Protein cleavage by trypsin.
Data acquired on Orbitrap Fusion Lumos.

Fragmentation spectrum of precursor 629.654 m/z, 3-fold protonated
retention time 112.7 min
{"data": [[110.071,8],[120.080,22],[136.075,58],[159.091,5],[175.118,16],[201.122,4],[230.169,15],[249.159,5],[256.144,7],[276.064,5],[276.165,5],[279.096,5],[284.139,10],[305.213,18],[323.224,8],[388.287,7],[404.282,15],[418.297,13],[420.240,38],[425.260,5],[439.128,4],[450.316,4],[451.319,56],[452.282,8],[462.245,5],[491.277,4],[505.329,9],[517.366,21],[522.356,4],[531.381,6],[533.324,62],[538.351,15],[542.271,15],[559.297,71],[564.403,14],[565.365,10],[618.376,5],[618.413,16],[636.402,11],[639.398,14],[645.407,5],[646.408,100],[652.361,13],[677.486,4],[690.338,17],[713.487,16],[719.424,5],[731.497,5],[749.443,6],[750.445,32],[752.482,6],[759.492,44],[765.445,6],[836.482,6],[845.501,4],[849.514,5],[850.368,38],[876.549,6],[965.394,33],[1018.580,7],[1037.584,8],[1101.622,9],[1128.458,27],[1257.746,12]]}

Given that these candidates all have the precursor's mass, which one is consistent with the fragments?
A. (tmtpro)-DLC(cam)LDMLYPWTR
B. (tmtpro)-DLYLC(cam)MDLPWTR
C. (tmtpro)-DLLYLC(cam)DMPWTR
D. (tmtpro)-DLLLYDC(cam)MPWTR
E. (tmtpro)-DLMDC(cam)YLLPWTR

D, namely (tmtpro)-DLLLYDC(cam)MPWTR. Matches among the b and y ions: 6 for A, 6 for B, 9 for C, 13 for D and 6 for E.

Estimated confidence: high, 99%
Fragment assignments:
b3 646.408
y4 559.297
b2 533.324
imm(Y) 136.075
b4 759.492
y6 850.368
b1 420.240
y7 965.394
y8 1128.458
tag ion 305.213
y5 690.338
y1 175.118
a3 618.413
y4-17 542.271
int(PW) 284.139
a2 505.329
b6 1037.584
int(PW-28) 256.144
y3 462.245
int(DC(cam)) 276.064
int(YD) 279.096
a4 731.497
imm(W) 159.091
y2 276.165
int(YDC(cam)) 439.128